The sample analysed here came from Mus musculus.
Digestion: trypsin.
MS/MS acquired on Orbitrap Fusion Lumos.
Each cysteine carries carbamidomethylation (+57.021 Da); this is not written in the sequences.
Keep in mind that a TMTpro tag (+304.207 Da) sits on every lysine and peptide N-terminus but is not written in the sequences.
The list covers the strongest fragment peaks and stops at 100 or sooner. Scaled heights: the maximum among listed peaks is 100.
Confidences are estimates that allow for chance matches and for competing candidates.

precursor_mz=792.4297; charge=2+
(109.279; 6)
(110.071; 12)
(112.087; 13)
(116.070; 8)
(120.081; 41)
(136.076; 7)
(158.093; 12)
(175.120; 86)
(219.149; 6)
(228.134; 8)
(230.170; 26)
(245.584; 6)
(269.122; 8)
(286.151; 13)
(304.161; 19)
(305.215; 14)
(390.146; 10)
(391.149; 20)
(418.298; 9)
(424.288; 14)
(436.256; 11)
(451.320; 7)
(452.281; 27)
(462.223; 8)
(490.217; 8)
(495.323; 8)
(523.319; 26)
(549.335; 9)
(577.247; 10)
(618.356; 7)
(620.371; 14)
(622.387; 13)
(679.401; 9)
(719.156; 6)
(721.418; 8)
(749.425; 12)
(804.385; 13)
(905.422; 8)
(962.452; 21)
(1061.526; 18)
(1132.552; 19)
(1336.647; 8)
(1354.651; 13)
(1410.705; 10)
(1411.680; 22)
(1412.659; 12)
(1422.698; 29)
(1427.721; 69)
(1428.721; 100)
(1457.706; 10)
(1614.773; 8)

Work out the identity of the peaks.
- y1, 175.120
- y2, 304.161
- y5, 577.247
- y8, 804.385
- y9, 905.422
- y10, 962.452
- y11, 1061.526
- y12, 1132.552
- b1, 452.281
- b2, 523.319
- b3, 622.387
- b4, 679.401
- y1-NH3, 158.093
- y2-H2O, 286.151
- a1, 424.288
- a2, 495.323
- int(AVG), 228.134
- Imm-R-NH3, 112.087
- Imm-F, 120.081
- intact tag, 305.215

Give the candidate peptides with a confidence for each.
FAVGTGGLGSEER (good)